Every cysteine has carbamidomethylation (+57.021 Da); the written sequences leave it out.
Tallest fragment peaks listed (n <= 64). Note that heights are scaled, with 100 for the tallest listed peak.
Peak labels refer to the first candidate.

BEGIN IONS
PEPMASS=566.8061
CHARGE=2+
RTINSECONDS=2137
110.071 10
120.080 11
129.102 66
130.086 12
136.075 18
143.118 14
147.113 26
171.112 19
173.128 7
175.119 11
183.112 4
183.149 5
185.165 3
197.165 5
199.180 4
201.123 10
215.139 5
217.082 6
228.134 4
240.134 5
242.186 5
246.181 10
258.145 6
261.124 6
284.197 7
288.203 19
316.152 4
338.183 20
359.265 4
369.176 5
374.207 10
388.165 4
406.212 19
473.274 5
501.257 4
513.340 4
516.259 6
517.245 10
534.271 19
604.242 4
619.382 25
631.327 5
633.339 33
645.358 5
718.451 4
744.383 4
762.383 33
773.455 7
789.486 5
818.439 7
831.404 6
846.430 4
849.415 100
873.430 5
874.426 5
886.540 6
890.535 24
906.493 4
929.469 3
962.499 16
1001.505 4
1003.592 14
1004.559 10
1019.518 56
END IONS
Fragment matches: 147.113 [y1], 246.181 [y2], 406.212 [y3], 534.271 [y4], 633.339 [y5], 762.383 [y6], 849.415 [y7], 962.499 [y8], 1019.518 [y9], 171.112 [b2], 284.197 [b3], 129.102 [y1-H2O], 130.086 [y1-NH3], 516.259 [y4-H2O], 517.245 [y4-NH3], 831.404 [y7-H2O], 1001.505 [y9-H2O], 501.257 [y9-H2O 2+], 143.118 [a2], 173.128 [internal LS-CO], 183.112 [internal LS-H2O], 201.123 [internal LS], 217.082 [internal SE], 228.134 [internal VQ], 240.134 [internal GLS-H2O], 258.145 [internal GLS], 316.152 [internal SEV], 388.165 [internal VQC]
Match: LGLSEVQCVK
Confidence in the match: confident
Molecular formula: C48H85N13O16S; Calculated mass: 1131.5958 Da; Matched intensity: 64%; Backbone bonds with an ion: 9 of 9; Measured neutral mass: 1131.598 Da

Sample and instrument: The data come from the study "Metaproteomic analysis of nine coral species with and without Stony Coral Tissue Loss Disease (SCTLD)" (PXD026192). Protein cleavage by trypsin. Data acquired on Orbitrap Fusion Lumos.